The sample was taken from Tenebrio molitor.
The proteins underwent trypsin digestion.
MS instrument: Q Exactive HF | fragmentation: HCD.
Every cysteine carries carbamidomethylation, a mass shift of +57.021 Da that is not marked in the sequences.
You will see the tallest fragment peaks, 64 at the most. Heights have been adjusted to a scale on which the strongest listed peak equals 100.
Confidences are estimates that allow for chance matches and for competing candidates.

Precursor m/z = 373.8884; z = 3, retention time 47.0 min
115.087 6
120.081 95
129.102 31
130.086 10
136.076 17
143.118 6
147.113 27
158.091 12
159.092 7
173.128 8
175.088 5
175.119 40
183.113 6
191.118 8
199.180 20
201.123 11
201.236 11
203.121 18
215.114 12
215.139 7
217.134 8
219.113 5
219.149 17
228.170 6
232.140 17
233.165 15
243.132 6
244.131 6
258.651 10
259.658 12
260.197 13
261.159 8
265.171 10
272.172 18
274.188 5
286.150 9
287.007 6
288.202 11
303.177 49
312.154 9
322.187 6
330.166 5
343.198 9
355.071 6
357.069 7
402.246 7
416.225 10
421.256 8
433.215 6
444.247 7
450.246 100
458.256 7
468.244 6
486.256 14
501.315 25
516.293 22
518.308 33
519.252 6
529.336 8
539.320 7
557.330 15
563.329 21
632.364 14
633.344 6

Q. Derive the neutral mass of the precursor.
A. The expression (m/z − 1.00728) × 3 evaluates to 1118.643 Da.

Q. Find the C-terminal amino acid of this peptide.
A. R, arginine.

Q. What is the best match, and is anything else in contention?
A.
- VKDTIIFAGR: near certain

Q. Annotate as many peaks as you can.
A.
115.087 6 ?
120.081 95 F immonium
129.102 31 ?
130.086 10 ?
136.076 17 ?
143.118 6 ?
147.113 27 ?
158.091 12 y1-17
159.092 7 ?
173.128 8 ?
175.088 5 ?
175.119 40 y1
183.113 6 ?
191.118 8 int FA-28
199.180 20 ?
201.123 11 ?
201.236 11 ?
203.121 18 ?
215.114 12 y2-17
215.139 7 int TI
217.134 8 ?
219.113 5 int FA
219.149 17 ?
228.170 6 b2
232.140 17 y2
233.165 15 int IF-28
243.132 6 ?
244.131 6 int KD
258.651 10 ?
259.658 12 ?
260.197 13 ?
261.159 8 int IF
265.171 10 ?
272.172 18 ?
274.188 5 ?
286.150 9 y3-17
287.007 6 ?
288.202 11 ?
303.177 49 y3
312.154 9 int DTI-18
322.187 6 ?
330.166 5 int DTI
343.198 9 b3
355.071 6 ?
357.069 7 ?
402.246 7 ?
416.225 10 ?
421.256 8 ?
433.215 6 y4-17
444.247 7 b4
450.246 100 y4
458.256 7 ?
468.244 6 ?
486.256 14 ?
501.315 25 ?
516.293 22 ?
518.308 33 ?
519.252 6 ?
529.336 8 a5
539.320 7 b5-18
557.330 15 b5
563.329 21 y5
632.364 14 ?
633.344 6 ?

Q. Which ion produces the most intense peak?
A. The peak at m/z 450.246 is assigned to y4, which represents the last 4 residues (FAGR), charge 1+.